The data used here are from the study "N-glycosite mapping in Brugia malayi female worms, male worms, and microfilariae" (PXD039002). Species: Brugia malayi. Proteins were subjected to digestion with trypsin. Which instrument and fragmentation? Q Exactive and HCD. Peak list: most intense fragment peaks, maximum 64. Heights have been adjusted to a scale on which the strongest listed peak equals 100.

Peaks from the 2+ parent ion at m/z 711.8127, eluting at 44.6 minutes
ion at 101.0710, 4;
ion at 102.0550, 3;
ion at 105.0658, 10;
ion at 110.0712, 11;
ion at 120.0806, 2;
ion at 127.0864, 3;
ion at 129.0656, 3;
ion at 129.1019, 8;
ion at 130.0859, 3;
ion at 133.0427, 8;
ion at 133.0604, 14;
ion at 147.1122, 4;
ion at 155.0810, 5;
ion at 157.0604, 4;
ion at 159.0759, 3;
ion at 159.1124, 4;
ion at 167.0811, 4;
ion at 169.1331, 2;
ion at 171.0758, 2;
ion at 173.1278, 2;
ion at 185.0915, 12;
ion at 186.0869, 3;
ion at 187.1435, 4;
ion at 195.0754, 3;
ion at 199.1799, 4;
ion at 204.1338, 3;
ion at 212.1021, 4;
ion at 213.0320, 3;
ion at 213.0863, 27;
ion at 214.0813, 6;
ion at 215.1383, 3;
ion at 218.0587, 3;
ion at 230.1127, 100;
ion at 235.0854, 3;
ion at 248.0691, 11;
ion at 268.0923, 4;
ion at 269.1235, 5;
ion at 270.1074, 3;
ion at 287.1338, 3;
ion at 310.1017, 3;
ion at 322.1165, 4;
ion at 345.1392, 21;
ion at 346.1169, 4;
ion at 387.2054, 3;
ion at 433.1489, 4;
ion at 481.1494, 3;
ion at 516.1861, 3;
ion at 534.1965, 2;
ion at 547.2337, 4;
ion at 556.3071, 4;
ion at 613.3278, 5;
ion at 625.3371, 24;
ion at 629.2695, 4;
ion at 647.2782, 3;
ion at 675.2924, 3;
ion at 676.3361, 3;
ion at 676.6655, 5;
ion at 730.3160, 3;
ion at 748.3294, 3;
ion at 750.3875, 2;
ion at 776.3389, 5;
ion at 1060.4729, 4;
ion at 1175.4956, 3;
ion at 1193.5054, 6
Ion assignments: 133.0604 (y1), 230.1127 (y2), 345.1392 (y3), 675.2924 (y7), 776.3389 (y8), 248.0691 (b2), 433.1489 (b4), 534.1965 (b5), 647.2782 (b6), 748.3294 (b7), 1193.5054 (b12), 212.1021 (y2-H2O), 213.0863 (y2-NH3), 516.1861 (b5-H2O), 629.2695 (b6-H2O), 730.3160 (b7-H2O), 1060.4729 (b11-H2O), 1175.4956 (b12-H2O), 159.0759 (int TG), 186.0869 (int GQ), 187.1435 (int TL-CO), 215.1383 (int TL), 218.0587 (int C(+57.02)G), 269.1235 (int GQT-H2O), 287.1338 (int GQT), 346.1169 (int C(+57.02)GQ), 101.0710 (imm Q), 133.0427 (imm C(cam))
Shortlist:
* SC(+57.02)GQTLTGSSVDPN (secure, 99%)
PTMs: carbamidomethylation on C2; Molecular formula: C55H91N17O25S; Explained intensity: 60%; Backbone bonds with an ion: 8 of 13; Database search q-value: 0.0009